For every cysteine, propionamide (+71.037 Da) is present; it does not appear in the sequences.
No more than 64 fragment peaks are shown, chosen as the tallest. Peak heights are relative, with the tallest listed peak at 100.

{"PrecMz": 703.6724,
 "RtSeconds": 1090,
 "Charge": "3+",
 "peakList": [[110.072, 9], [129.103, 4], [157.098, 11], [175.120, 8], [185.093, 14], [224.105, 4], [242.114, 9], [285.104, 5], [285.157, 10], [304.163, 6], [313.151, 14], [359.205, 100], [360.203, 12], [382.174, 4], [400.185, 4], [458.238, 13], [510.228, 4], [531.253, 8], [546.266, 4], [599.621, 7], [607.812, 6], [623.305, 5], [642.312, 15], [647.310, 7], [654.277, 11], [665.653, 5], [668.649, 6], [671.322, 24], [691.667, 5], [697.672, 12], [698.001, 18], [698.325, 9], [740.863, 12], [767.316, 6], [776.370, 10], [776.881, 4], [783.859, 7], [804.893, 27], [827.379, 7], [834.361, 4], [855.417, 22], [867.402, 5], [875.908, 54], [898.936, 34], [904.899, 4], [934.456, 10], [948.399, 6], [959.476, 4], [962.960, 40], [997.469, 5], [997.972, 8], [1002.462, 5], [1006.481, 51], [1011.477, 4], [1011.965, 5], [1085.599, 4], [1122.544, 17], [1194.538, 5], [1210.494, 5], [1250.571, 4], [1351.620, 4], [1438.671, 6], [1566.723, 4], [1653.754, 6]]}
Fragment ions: {"175.120": "y1 +R", "359.205": "y3 +PS", "531.253": "y5 +GD", "458.238": "y8(2+) +LRD", "607.812": "y11(2+) +AVE", "740.863": "y13(2+) +HE", "804.893": "y15(2+) +GA", "855.417": "y16(2+) +T", "898.936": "y17(2+) +S", "934.456": "y18(2+) +A", "623.305": "y18(3+)", "962.960": "y19(2+) +G", "642.312": "y19(3+)", "1006.481": "y20(2+) +S", "671.322": "y20(3+)", "185.093": "b2 +PS", "242.114": "b3 +G", "313.151": "b4 +A", "400.185": "b5 +S", "1194.538": "b13", "875.908": "b18(2+)", "997.469": "y20-H2O(2+)", "997.972": "y20-NH3(2+)", "224.105": "b3-H2O", "382.174": "b5-H2O", "867.402": "b18-NH3(2+)", "157.098": "a2", "285.157": "a4", "697.672": "prec-H2O(3+)", "698.001": "prec-NH3(3+)", "110.072": "immonium H"}
Shortlist:
1. PSGASTGAHEAVELRDGDPSR (near certain)
Calculated mass: 2107.9883 Da | Precursor error: +3.4 ppm | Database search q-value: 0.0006 | Protein: Enolase (eno, A0A1M6C4K1) | Protein positions: 39-59 | Observed mass: 2107.995 Da | Cleavage: one end was not made by the enzyme

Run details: Sample source (organism): Desulfofundulus sp. TPOSR. The sample: strain: TPOSR (DSM 110707); genome: GCF_011393055.1; material: cells; treatment: lactate (20 mM) as electron donor; time: mid-exponential phase. The protease used was trypsin. Spectra from Orbitrap Exploris 480, fragmentation method HCD.